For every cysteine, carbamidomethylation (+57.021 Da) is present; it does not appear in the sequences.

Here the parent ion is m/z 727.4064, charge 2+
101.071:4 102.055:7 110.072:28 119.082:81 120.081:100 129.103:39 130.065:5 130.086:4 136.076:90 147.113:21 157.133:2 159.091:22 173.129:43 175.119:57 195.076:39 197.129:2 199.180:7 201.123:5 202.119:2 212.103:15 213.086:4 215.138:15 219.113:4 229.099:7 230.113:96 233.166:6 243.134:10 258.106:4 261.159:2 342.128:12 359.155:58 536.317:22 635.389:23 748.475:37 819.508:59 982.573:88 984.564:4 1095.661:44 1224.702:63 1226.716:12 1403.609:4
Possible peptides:
* TQELYALVFLTR, 0.99
Share of listed intensity explained: 71%
Bonds covered: 8 of 11
Neutral mass: 1452.798 Da
Order not shown by the fragments: T1-Q2, F9-T11
Identified fragments: imm Q (101.071); imm E (102.055); imm F (120.081); imm Y (136.076); y1+ (175.119); internal LT-H2O (197.129); a2+ (202.119); b2-H2O+ (212.103); b2-NH3+ (213.086); internal LT (215.138); b2+ (230.113); internal FL-CO (233.166); internal EL (243.134); internal FL (261.159); b3-NH3+ (342.128); b3+ (359.155); y4+ (536.317); y5+ (635.389); y6+ (748.475); y7+ (819.508); y8+ (982.573); y9+ (1095.661); y10+ (1224.702)

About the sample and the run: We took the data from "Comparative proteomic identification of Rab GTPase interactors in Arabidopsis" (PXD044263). Sample from Arabidopsis thaliana. Experimental condition: strain: Col-0; material: roots; treatment: naphthyl acetic acid; dose: 5 µM; time: 3 days after treatment (17 days growth); medium: 0.3x Murashige and Skoog, 1% sucrose, liquid; extract: anti-GFP co-immunoprecipitation of crosslinked microsomes. Digested with trypsin. Instrument used: Q Exactive.